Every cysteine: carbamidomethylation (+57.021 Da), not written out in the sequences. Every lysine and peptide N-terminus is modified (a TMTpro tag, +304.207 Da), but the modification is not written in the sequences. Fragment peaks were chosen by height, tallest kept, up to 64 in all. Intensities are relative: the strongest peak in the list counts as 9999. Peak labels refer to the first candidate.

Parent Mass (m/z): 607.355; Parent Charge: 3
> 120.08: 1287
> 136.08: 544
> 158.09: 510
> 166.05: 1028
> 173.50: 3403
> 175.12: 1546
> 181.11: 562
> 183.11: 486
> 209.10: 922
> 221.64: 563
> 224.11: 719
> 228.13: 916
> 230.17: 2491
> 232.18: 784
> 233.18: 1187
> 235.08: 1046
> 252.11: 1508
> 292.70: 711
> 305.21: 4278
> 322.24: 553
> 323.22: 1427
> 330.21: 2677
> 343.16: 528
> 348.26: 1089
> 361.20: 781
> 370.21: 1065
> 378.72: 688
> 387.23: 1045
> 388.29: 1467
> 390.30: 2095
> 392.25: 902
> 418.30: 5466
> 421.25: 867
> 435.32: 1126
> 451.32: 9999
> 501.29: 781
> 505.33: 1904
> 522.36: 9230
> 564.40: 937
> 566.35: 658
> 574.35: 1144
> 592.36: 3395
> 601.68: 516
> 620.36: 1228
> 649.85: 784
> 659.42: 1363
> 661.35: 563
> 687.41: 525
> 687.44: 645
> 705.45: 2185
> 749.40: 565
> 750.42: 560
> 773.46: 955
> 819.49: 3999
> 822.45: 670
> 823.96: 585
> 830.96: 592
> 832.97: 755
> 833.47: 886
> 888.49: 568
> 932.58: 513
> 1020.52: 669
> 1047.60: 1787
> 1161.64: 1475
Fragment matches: 451.32 -> y1 +K, 522.36 -> y2 +A, 659.42 -> y3 +H, 330.21 -> y3(2+), 773.46 -> y4 +N, 387.23 -> y4(2+), 888.49 -> y5 +D, 501.29 -> y6(2+) +L, 418.30 -> b1 +L, 505.33 -> b2 +S, 592.36 -> b3 +S, 705.45 -> b4 +L, 819.49 -> b5 +N, 932.58 -> b6 +L, 1047.60 -> b7 +D, 1161.64 -> b8 +N, 649.85 -> b9(2+) +H, 378.72 -> y4-NH3(2+), 574.35 -> b3-H2O, 687.44 -> b4-H2O, 390.30 -> a1, 601.68 -> precursor-NH3(3+), 181.11 -> int(HA-CO), 209.10 -> int(HA), 224.11 -> int(NH-CO), 228.13 -> int(LN), 252.11 -> int(NH), 343.16 -> int(NLD), 305.21 -> whole tag
Call: LSSLNLDNHAK
Match probability: 99%
Other possibilities: n/a
Formula: C67[13C]14H136N18[15N]4O24
Matched intensity: 65%
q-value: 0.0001

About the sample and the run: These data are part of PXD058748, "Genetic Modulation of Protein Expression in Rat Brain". In terms of species, the sample is from Rattus norvegicus. The sample: material: whole brain. Peptides were generated by digestion with trypsin. Setup: Orbitrap Fusion, HCD.